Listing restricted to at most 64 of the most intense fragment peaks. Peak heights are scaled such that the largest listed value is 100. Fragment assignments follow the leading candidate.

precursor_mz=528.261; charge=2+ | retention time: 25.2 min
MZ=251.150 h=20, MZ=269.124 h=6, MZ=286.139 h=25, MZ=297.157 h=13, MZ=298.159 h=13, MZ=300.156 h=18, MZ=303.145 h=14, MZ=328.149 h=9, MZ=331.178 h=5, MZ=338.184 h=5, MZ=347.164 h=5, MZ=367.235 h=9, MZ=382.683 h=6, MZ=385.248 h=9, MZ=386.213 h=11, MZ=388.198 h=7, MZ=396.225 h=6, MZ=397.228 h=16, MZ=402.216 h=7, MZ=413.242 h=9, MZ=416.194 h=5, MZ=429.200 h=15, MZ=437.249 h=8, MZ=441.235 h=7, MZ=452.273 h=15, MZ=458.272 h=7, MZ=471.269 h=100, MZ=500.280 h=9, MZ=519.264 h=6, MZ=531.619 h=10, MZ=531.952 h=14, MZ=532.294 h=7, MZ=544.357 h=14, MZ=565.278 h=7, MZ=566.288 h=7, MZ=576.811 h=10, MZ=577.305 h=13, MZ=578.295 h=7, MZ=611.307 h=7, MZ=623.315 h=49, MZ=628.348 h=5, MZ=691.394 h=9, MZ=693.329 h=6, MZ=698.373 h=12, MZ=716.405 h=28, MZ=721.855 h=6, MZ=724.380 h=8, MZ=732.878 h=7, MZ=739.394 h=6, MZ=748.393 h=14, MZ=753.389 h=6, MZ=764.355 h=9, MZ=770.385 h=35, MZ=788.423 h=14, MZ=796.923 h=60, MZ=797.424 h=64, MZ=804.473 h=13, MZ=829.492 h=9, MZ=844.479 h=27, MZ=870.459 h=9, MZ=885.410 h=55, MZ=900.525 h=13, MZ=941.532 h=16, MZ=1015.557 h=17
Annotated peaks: b(3)+ 286.14 | y(2)+ 338.18 | y(3)+ 437.25 | parent-H2O++ 519.26 | y(4)+ 566.29 | y(5)+ 623.32 | y(6)+ 770.39 | y(7)+ 885.41
Suggested sequence: GLDFGEVYR
Assignment confidence: 0.99
Modified residues: none
Formula: C48H70N12O15
From protein: Hypoxanthine phosphoribosyltransferase (hpt, Q1D299)
Location: 158-166
Species: Myxococcus xanthus
Termini: one end was not made by the enzyme
Order not shown by the fragments: G1-L2, Y8-R9

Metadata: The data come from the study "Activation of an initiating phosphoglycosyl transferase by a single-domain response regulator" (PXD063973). Taxon: Myxococcus xanthus DK 1622. Protease: trypsin. Fragmentation by HCD; spectra measured on Orbitrap Exploris 480.